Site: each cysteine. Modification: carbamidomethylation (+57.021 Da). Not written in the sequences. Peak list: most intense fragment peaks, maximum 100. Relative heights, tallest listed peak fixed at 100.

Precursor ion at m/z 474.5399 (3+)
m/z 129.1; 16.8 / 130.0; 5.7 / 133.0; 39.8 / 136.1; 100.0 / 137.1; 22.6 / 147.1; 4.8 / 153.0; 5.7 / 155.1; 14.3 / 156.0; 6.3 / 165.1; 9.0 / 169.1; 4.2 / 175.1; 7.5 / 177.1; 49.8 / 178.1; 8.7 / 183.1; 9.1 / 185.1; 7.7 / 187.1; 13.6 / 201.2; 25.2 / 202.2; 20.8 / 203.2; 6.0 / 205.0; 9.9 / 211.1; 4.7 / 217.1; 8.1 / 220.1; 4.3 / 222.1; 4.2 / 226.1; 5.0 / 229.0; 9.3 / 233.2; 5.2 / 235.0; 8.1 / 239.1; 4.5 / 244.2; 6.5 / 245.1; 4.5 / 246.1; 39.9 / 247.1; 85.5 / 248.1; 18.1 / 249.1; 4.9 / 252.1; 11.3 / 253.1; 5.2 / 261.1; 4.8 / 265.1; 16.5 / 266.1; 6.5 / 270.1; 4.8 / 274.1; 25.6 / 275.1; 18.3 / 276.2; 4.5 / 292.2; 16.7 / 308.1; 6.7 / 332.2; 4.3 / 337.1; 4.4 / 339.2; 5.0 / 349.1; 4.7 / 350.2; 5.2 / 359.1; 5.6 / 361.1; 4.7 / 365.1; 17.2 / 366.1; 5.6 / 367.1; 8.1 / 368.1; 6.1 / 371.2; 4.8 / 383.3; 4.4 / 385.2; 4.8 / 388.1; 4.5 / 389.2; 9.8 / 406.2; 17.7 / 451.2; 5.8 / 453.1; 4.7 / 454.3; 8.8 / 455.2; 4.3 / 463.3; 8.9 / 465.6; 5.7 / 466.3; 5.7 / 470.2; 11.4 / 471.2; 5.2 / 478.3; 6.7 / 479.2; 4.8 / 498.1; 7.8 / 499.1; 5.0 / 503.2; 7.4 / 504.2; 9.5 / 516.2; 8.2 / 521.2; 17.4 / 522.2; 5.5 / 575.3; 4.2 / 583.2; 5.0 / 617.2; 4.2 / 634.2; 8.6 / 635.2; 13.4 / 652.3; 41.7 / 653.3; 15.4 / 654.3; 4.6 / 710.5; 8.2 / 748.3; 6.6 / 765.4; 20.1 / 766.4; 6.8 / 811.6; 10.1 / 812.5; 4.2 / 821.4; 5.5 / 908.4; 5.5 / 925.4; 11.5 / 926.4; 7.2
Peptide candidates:
#1 EYGFCIMDNHK(+8): 99%
Modified residues: a heavy SILAC label on K11 | Precursor error: -1.1 ppm | Share of listed intensity explained: 34% | Organism: Homo sapiens | Order taken from the database: E1-G3
Ions assigned: y1 = 155.1; y2 = 292.2; y3 = 406.2; y4 = 521.2; y5 = 652.3; y6 = 765.4; y6++ = 383.3; y7 = 925.4; y7++ = 463.3; b3 = 350.2; b10++ = 634.2; y2-H2O = 274.1; y3-NH3 = 389.2; y4-H2O = 503.2; y4-NH3 = 504.2; y5-NH3 = 635.2; y7-H2O++ = 454.3; a2 = 265.1; Y immonium = 136.1; y4 isotope = 522.2; y5 isotope = 653.3; y6 isotope = 766.4; y7 isotope = 926.4

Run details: Sample origin: Homo sapiens. Data were collected on Orbitrap Fusion. Expect fragment mass errors of up to 0.5 m/z.